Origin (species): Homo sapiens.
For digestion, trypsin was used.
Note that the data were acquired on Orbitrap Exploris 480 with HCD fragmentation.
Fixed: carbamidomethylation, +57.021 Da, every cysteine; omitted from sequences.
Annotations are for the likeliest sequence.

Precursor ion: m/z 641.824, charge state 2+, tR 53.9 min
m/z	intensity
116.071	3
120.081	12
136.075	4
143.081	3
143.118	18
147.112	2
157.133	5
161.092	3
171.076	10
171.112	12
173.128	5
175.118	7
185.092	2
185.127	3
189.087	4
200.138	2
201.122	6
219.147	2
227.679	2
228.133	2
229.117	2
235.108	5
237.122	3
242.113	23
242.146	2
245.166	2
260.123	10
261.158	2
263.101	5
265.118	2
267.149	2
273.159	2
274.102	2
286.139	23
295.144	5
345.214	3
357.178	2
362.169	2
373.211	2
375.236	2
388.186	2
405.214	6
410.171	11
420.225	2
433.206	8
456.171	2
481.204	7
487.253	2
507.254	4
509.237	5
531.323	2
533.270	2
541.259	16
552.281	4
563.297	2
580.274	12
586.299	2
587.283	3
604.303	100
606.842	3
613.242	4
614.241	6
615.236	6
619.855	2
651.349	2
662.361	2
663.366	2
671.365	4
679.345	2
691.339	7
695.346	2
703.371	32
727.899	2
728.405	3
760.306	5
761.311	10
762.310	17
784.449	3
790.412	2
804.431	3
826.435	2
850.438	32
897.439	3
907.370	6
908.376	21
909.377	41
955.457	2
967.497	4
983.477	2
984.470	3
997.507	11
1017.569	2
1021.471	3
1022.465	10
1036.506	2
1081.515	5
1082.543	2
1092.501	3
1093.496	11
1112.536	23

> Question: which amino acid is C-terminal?
Arginine, symbol R.

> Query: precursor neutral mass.
Subtract 1.00728 from the m/z and multiply the result by 2: 1281.633 Da.

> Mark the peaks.
120.081 (immonium F) | 143.118 (a2) | 171.112 (b2) | 175.118 (y1) | 185.092 (int PS) | 235.108 (int DF-CO) | 263.101 (int DF) | 267.149 (int FF-CO) | 286.139 (b3) | 295.144 (int FF) | 362.169 (int VDF) | 405.214 (a4) | 410.171 (int DFF) | 433.206 (b4) | 507.254 (y5) | 509.237 (int VDFF) | 552.281 (a5) | 580.274 (b5) | 604.303 (y6) | 651.349 (a6) | 679.345 (b6) | 703.371 (y7) | 850.438 (y8) | 997.507 (y9) | 1112.536 (y10)

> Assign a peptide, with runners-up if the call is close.
1. AVDFFVPSASSR (prob. 0.99)

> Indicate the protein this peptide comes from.
Integrin alpha-V (ITGAV, P06756), residues 52 to 63.

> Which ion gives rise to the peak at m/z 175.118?
Ion: y1. m/z: 175.118. Corresponds to the last residue (R), charge 1+.

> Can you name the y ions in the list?
y1, y5, y6, y7, y8, y9 and y10.